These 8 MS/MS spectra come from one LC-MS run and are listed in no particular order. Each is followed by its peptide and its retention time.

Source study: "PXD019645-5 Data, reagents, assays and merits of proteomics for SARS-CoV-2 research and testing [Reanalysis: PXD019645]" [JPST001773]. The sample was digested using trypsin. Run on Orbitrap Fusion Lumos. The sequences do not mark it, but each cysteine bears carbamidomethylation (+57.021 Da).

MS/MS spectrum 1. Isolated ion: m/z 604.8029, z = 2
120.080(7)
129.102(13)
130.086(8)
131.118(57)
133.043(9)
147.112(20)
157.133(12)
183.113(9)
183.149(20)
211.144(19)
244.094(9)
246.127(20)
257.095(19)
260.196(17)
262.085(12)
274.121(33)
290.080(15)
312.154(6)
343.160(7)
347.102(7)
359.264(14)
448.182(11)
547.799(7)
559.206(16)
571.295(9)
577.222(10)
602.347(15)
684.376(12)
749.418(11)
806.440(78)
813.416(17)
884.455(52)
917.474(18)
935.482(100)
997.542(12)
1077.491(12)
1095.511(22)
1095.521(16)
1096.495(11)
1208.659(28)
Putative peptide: LCEGFNEVLK [0.99]
Labelled peaks: 120.080 [imm F], 129.102 [y1-H2O], 130.086 [y1-NH3], 133.043 [imm C(cam)], 147.112 [y1], 244.094 [internal NE], 246.127 [a2], 260.196 [y2], 262.085 [internal CE-CO], 274.121 [b2], 290.080 [internal CE], 343.160 [internal NEV], 347.102 [internal CEG], 359.264 [y3], 448.182 [internal EGFN], 602.347 [y5], 749.418 [y6], 806.440 [y7], 917.474 [y8-H2O], 935.482 [y8], 1077.491 [y9-H2O], 1095.511 [y9]
Recorded at 9.8 min

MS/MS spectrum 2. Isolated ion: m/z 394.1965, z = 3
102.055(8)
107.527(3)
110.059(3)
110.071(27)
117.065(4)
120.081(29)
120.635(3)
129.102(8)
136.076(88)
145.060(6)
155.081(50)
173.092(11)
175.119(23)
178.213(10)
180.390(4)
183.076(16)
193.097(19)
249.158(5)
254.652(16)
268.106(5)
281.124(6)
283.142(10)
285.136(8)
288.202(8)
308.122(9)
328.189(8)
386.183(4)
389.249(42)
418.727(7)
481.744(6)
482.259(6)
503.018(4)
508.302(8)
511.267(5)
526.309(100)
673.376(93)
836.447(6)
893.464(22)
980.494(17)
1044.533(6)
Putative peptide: EASGYFHTLR [0.99]
Labelled peaks: 102.055 [a1], 110.071 [imm H], 117.065 [internal SG-CO], 120.081 [imm F], 136.076 [imm Y], 145.060 [internal SG], 173.092 [a2], 175.119 [y1], 183.076 [b2-H2O], 254.652 [y4-H2O++], 285.136 [internal FH], 288.202 [y2], 308.122 [internal SGY], 328.189 [y5-H2O++], 386.183 [internal FHT], 389.249 [y3], 418.727 [y6++], 481.744 [y8-H2O++], 508.302 [y4-H2O], 526.309 [y4], 673.376 [y5], 836.447 [y6], 893.464 [y7], 980.494 [y8]
Recorded at 6.4 min

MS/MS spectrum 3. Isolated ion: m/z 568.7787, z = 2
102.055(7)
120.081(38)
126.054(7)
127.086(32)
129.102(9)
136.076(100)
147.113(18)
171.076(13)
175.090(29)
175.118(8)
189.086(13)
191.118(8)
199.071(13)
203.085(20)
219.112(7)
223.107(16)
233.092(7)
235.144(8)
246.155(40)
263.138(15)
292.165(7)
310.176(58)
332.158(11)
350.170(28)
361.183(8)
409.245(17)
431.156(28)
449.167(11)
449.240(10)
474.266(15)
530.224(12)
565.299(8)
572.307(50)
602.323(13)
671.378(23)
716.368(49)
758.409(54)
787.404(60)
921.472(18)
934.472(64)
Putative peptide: AMFANQLDAR [0.99]
Labelled peaks: 120.081 [imm F], 175.090 [a2], 175.118 [y1], 203.085 [b2], 246.155 [y2], 350.170 [y6-NH3++], 361.183 [y3], 474.266 [y4], 602.323 [y5], 716.368 [y6], 787.404 [y7], 934.472 [y8]
Recorded at 8.3 min

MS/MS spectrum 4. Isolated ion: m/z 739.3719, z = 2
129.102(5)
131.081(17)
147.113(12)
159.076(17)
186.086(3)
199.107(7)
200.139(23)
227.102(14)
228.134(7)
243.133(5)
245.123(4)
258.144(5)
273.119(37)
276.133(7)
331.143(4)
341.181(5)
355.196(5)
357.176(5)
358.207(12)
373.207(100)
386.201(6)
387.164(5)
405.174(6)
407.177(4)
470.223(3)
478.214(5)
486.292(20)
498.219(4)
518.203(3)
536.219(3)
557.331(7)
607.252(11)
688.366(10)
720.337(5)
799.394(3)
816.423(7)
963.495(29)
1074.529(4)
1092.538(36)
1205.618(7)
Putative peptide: SANIEFQMALPEK [0.99]
Labelled peaks: 129.102 [y1-H2O], 131.081 [a2], 147.113 [y1], 159.076 [b2], 186.086 [internal AN], 199.107 [internal PE-CO], 200.139 [internal NI-CO], 227.102 [internal PE], 228.134 [internal NI], 243.133 [internal IE], 245.123 [a3], 258.144 [y2-H2O], 273.119 [b3], 276.133 [internal FQ], 331.143 [internal QMA], 355.196 [y3-H2O], 357.176 [internal NIE], 358.207 [a4], 373.207 [y3], 386.201 [b4], 387.164 [internal EFQ-H2O], 405.174 [internal EFQ], 407.177 [internal FQM], 478.214 [internal FQMA], 486.292 [y4], 498.219 [b5-NH3], 536.219 [internal EFQM], 557.331 [y5], 688.366 [y6], 799.394 [y7-NH3], 816.423 [y7], 963.495 [y8], 1074.529 [y9-H2O], 1092.538 [y9], 1205.618 [y10]
Recorded at 11.8 min

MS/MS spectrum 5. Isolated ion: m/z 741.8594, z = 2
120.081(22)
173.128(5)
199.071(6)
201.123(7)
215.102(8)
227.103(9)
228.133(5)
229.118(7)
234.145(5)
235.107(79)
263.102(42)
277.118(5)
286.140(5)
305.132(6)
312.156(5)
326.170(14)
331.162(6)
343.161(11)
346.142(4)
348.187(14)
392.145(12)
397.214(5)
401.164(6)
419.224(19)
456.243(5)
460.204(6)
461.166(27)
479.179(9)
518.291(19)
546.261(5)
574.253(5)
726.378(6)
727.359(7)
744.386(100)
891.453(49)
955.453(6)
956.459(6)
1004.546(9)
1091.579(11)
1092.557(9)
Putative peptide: DFESLFPEVANSK [0.99]
Labelled peaks: 120.081 [imm F], 173.128 [internal SL-CO], 201.123 [internal SL], 227.103 [internal PE], 229.118 [internal EV], 234.145 [y2], 235.107 [a2], 263.102 [b2], 277.118 [internal FE], 326.170 [internal PEV], 331.162 [y3-NH3], 348.187 [y3], 392.145 [b3], 419.224 [y4], 461.166 [b4-H2O], 479.179 [b4], 518.291 [y5], 574.253 [b5-H2O], 726.378 [y7-H2O], 727.359 [y7-NH3], 744.386 [y7], 891.453 [y8], 1004.546 [y9], 1091.579 [y10]
Recorded at 14.7 min

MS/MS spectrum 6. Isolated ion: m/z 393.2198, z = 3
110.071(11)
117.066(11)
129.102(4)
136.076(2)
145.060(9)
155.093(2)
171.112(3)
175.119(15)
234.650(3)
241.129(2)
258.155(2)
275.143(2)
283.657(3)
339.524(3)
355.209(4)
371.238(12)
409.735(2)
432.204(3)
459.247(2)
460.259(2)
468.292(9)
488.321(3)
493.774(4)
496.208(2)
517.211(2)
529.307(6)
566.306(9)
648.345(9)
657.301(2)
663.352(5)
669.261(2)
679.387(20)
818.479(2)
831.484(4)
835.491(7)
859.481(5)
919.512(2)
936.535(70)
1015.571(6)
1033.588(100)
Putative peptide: GSPTRPNPPVR [0.99]
Labelled peaks: 117.066 [a2], 145.060 [b2], 175.119 [y1], 234.650 [y4++], 241.129 [b5-H2O++], 258.155 [internal TR], 355.209 [internal PTR], 371.238 [y3], 409.735 [y7-NH3++], 460.259 [y8-NH3++], 468.292 [y4], 566.306 [internal PTRPN], 663.352 [internal PTRPNP], 679.387 [y6], 835.491 [y7], 919.512 [y8-NH3], 936.535 [y8], 1015.571 [y9-H2O], 1033.588 [y9]
Recorded at 3.2 min

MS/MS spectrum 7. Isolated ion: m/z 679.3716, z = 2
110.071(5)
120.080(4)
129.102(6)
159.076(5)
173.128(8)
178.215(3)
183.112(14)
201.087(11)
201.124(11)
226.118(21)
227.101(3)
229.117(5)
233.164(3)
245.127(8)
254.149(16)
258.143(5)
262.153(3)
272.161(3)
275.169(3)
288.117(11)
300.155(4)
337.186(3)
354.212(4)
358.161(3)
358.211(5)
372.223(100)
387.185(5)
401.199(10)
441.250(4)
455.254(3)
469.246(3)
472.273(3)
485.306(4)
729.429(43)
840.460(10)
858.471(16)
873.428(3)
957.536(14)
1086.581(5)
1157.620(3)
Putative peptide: LSAEVEPFIPQK [0.99]
Labelled peaks: 120.080 [imm F], 129.102 [y1-H2O], 159.076 [internal SA], 173.128 [a2], 183.112 [b2-H2O], 201.087 [internal AE], 201.124 [b2], 226.118 [internal PQ], 227.101 [internal EP], 229.117 [internal EV], 245.127 [internal PF], 254.149 [b3-H2O], 258.143 [y2-NH3], 272.161 [b3], 275.169 [y2], 288.117 [internal SAE], 300.155 [internal AEV], 354.212 [y3-H2O], 358.161 [internal EVE], 358.211 [internal PFI], 372.223 [y3], 387.185 [internal SAEV], 401.199 [b4], 485.306 [y4], 729.429 [y6], 840.460 [y7-H2O], 858.471 [y7], 873.428 [b8], 957.536 [y8], 1086.581 [y9], 1157.620 [y10]
Recorded at 11.0 min

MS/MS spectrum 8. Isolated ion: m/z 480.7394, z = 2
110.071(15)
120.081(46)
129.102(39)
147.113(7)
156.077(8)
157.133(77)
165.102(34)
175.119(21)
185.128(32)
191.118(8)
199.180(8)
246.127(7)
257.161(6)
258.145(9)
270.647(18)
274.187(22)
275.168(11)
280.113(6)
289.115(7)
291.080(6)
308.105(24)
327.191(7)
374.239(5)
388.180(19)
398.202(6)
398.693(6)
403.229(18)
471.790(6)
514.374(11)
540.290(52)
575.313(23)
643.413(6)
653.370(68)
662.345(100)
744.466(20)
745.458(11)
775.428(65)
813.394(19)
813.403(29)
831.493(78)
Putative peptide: FCLHEVR [0.99]
Labelled peaks: 110.071 [imm H], 120.081 [imm F], 175.119 [y1], 257.161 [y2-NH3], 270.647 [y4++], 274.187 [y2], 280.113 [a2], 308.105 [b2], 327.191 [y5++], 398.202 [y6-H2O++], 398.693 [y6-NH3++], 403.229 [y3], 540.290 [y4], 653.370 [y5], 813.403 [y6]
Likely interfering peptide: ALISSNVQK [z=2] - 147.113 [y1], 185.128 [b2], 275.168 [y2], 374.239 [y3], 575.313 [y5], 662.345 [y6], 775.428 [y7]
Recorded at 5.2 min